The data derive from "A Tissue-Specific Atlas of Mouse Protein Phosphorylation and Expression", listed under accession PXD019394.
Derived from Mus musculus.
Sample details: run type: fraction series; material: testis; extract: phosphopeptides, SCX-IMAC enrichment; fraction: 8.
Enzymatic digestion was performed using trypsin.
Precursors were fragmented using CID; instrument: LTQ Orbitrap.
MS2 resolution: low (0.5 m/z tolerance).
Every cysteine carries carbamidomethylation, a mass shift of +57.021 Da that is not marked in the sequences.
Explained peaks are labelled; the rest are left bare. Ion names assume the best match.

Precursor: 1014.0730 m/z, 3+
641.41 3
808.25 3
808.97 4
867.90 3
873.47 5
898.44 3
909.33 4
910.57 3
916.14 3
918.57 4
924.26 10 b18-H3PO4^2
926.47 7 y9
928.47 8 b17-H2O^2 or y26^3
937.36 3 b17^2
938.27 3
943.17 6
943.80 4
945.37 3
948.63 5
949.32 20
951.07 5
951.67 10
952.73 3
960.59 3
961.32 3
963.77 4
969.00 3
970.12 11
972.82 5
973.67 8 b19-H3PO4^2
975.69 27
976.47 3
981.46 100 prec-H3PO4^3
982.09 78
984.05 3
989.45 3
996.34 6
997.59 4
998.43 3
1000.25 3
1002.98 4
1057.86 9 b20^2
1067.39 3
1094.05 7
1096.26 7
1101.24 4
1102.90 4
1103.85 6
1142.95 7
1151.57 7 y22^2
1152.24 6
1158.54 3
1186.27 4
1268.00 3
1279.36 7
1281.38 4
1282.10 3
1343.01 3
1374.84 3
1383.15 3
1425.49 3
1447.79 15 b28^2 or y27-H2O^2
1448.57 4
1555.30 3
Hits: {"AGEKGES(ph)PACS(ph)DHESGNAVASTSTAGFQK": "moderate, 75%", "AGEKGES(ph)PACSDHES(ph)GNAVASTSTAGFQK": "very weak, 20%"}